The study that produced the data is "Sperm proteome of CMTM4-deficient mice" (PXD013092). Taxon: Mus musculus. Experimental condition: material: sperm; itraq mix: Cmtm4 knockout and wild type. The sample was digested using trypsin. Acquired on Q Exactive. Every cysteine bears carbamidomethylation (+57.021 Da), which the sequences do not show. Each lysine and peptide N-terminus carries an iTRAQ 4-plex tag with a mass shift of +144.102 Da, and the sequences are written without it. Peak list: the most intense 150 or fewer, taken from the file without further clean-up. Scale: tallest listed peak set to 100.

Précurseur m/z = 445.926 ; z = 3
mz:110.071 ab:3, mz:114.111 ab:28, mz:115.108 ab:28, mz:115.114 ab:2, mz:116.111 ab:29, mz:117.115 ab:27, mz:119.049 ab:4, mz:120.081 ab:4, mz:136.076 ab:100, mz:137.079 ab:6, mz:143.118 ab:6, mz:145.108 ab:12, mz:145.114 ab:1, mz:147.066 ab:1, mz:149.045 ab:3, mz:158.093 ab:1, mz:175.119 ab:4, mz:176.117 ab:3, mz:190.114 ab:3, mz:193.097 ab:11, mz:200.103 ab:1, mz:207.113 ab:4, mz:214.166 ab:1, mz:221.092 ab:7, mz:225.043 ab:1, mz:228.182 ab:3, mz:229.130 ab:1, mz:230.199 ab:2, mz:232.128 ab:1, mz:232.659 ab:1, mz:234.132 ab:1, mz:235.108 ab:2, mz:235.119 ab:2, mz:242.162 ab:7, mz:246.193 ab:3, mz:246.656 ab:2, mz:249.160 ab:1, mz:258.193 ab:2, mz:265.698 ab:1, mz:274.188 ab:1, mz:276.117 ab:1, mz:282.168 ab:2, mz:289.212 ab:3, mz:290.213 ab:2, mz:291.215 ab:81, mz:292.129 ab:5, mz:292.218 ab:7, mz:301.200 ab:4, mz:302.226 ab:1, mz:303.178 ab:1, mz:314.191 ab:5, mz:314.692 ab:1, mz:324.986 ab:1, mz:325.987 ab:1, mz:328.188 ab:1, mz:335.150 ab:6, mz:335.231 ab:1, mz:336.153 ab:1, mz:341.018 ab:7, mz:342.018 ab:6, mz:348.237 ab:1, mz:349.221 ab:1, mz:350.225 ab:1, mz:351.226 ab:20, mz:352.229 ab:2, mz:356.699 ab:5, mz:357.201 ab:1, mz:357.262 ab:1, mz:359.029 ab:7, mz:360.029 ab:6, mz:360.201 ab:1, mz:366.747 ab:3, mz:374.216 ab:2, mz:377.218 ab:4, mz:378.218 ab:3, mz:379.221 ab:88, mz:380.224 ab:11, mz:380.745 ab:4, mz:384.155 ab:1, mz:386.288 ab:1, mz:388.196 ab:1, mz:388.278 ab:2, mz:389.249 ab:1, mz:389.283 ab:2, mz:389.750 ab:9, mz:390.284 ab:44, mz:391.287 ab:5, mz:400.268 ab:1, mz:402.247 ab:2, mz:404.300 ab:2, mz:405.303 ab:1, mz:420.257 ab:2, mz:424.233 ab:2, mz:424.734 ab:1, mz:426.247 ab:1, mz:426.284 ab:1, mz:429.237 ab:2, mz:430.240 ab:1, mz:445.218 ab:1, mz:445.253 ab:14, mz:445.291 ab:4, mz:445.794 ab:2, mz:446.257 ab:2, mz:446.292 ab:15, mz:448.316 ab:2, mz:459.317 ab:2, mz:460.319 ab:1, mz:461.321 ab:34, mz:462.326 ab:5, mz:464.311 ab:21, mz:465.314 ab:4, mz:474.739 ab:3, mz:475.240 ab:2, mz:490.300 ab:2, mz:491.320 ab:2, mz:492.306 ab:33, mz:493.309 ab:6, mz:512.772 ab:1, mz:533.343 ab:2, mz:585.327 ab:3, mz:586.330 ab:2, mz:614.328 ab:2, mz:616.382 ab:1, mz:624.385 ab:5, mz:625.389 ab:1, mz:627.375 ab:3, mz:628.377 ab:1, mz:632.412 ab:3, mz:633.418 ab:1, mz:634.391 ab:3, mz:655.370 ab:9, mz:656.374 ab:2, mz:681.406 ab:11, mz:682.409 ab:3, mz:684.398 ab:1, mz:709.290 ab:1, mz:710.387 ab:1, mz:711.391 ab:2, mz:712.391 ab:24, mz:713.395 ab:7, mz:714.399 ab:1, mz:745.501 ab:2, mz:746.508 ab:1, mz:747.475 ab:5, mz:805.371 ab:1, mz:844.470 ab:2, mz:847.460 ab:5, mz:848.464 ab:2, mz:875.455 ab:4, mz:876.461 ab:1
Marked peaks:
136.076: immonium Y
379.221: b2
291.215: y1
390.284: y2
461.321: y3
492.306: b3
116.111: reporter ion
114.111: reporter ion
115.108: reporter ion
117.115: reporter ion
712.391: b5
464.311: a3
351.226: a2
145.108: whole tag
681.406: y5
380.224: b2 M+1
193.097: int YG-CO
655.370: b4
713.395: b5 M+1
221.092: int YG
242.162: b1
292.218: y1 M+1
137.079: immonium Y M+1
493.309: b3 M+1
391.287: y2 M+1
462.326: y3 M+1
356.699: b5++
847.460: a6
624.385: y4
292.129: int GYA
875.455: b6
207.113: int YA-CO
465.314: a3 M+1
682.409: y5 M+1
627.375: a4
190.114: b2++
110.071: immonium H
352.229: a2 M+1
656.374: b4 M+1
246.656: b3++
848.464: a6 M+1
844.470: y6
235.108: int YA
115.114: reporter ion
625.389: y4 M+1
328.188: b4++
876.461: b6 M+1
357.201: b5++ M+1
384.155: int YGY
274.188: y1-NH3
714.399: b5 M+2
684.398: a5
628.377: a4 M+1
214.166: a1
Match: PHIYGYAVK, 0.99
Modified residues: only the fixed ones
Elemental formula: C59[13C]6H98N14[15N]2O14
Monoisotopic mass: 1334.7590 Da
Matched intensity: 75%
Bonds covered: 8 of 8
Stretches of unproven order: none